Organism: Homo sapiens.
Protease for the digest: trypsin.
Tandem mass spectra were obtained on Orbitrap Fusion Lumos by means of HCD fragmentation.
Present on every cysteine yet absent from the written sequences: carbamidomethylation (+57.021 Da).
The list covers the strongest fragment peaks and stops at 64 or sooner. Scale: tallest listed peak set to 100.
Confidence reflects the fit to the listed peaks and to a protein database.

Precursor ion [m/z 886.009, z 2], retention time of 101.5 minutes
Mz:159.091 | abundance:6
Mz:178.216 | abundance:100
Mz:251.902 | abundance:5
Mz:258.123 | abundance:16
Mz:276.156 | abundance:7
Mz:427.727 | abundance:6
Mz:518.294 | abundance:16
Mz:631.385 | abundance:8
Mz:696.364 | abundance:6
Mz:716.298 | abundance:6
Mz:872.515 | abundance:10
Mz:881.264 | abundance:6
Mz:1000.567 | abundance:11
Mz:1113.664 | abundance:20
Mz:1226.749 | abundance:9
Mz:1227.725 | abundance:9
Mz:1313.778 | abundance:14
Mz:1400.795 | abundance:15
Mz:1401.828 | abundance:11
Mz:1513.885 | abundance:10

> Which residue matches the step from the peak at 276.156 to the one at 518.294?
Subtraction gives 242.138, which matches the residue mass of lysine (K) with a diglycine remnant of ubiquitin (242.138).

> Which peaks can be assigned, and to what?
y2+ (276.156) | y3+ (518.294) | y4+ (631.385) | y6+ (872.515) | y7+ (1000.567) | y8+ (1113.664) | y9+ (1226.749) | y10+ (1313.778) | y11+ (1400.795) | y12+ (1513.885) | b2+ (258.123) | imm(W) (159.091)

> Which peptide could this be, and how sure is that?
WALSSLLQQLLK(gg)EK (confidence 99%)

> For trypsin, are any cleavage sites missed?
Zero.

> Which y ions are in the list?
y2, y3, y4, y6, y7, y8, y9, y10, y11 and y12.